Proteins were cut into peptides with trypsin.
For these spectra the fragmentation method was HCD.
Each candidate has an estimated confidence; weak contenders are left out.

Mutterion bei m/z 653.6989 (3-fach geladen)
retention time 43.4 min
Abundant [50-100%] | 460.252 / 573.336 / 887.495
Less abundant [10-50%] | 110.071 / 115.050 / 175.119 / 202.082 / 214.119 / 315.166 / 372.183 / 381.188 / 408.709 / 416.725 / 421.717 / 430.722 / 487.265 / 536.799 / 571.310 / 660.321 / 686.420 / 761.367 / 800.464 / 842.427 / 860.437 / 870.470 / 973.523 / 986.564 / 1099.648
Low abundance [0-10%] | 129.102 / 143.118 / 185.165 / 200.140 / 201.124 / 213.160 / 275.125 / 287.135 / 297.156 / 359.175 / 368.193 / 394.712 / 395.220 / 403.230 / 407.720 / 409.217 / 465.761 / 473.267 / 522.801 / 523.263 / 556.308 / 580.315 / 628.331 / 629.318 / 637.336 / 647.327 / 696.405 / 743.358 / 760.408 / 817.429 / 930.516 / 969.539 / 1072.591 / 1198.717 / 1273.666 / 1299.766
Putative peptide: [Carbamyl]-AVTAHHTVLVSNIIGVER
Posterior probability: 90%
Chemical formula: C85H143N27O26; Matched intensity: 87%; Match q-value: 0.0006; Precursor neutral mass: 1958.075 Da; Order not shown by the fragments: A4-H5, V16-E17
Annotated peaks: 110.071 -> imm. H, 115.050 -> b1, 175.119 -> y1, 185.165 -> int(VL-CO), 201.124 -> int(VT), 202.082 -> int(SN), 213.160 -> int(VL), 214.119 -> b2, 275.125 -> int(HH), 287.135 -> y2-NH3, 297.156 -> b3-H2O, 315.166 -> b3, 368.193 -> b4-H2O, 372.183 -> b7-H2O^2, 381.188 -> b7^2, 403.230 -> y3, 409.217 -> int(VTAH), 421.717 -> b8-H2O^2, 430.722 -> b8^2, 460.252 -> y4, 487.265 -> b9^2, 523.263 -> b5, 536.799 -> b10^2, 556.308 -> y5-NH3, 571.310 -> b11-H2O^2, 573.336 -> y5, 580.315 -> b11^2, 628.331 -> b12-H2O^2, 637.336 -> b12^2, 660.321 -> b6, 686.420 -> y6, 743.358 -> b7-H2O, 761.367 -> b7, 800.464 -> y7, 842.427 -> b8-H2O, 860.437 -> b8, 870.470 -> y8-NH3, 887.495 -> y8, 969.539 -> y9-NH3, 973.523 -> b9, 986.564 -> y9, 1072.591 -> b10, 1099.648 -> y10, 1198.717 -> y11, 1273.666 -> b12, 1299.766 -> y12